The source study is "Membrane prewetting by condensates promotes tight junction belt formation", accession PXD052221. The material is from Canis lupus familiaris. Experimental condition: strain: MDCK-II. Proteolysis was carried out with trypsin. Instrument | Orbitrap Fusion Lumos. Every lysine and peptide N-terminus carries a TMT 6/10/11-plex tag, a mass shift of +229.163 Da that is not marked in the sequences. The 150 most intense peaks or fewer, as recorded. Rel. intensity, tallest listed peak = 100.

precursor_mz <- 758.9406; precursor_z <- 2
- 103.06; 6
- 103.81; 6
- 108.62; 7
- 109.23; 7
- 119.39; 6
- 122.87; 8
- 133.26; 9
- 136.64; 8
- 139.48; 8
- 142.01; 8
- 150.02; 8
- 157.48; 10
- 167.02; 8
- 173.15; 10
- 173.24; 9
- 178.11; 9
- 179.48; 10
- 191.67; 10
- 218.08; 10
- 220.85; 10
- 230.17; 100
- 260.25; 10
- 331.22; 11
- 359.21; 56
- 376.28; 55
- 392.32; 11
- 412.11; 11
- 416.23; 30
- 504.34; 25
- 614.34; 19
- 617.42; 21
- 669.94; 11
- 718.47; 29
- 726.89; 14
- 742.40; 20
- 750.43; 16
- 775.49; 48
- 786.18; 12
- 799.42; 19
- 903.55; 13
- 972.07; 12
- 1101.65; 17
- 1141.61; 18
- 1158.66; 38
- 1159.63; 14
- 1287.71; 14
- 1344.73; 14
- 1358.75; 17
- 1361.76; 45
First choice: EGPTQGTLQK, confident, 99%
Theoretical neutral mass: 1515.8663 Da
Error: +0.3 ppm
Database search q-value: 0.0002
Taxon: Canis lupus
Observed mass: 1515.867 Da
Marked peaks:
- 376.28: y1+
- 504.34: y2+
- 617.42: y3+
- 718.47: y4+
- 775.49: y5+
- 903.55: y6+
- 1101.65: y8+
- 1158.66: y9+
- 359.21: b1+
- 416.23: b2+
- 614.34: b4+
- 742.40: b5+
- 799.42: b6+
- 1141.61: b9+
- 331.22: a1+
- 750.43: p-NH3++
- 230.17: cleaved tag